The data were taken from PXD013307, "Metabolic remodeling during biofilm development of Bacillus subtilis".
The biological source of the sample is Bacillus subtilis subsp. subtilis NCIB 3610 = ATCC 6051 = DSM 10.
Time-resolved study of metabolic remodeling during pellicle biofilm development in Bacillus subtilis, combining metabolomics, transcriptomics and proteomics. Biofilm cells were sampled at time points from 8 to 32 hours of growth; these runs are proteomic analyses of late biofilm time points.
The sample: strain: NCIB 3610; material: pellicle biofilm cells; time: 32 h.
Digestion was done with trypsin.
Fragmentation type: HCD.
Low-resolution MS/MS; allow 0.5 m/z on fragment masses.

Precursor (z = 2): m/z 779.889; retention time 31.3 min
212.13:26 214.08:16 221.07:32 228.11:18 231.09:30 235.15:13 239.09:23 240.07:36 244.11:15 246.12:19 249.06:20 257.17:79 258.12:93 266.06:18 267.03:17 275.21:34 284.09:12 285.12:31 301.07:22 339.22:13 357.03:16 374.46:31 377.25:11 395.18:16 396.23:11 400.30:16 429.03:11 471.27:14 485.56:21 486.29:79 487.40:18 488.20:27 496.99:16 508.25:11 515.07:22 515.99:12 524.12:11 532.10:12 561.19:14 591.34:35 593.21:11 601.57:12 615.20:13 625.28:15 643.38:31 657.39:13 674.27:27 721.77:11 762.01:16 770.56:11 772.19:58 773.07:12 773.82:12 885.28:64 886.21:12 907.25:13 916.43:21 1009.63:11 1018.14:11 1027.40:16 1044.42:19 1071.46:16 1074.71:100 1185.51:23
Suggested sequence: FTEHQEIWNVQK
ID confidence: toss-up, 50%
Could also be: FTEHQELWNVQK (toss-up, 50%)
Observed mass: 1557.763 Da
Fragment matches (first sequence): y2-18 257.17, b7 885.28, b6 772.19, y9^2 591.34, y2 275.21, a2 221.07, b5 643.38, y3 374.46, b2-18 231.09, y4 488.20, y5 674.27, b9 1185.51, b4 515.07, y7 916.43, b2 249.06, y8 1044.42, b8 1071.46, b5-18 625.28, y4-17 471.27, a5 615.20, b6 isotope 773.07, b7 isotope 886.21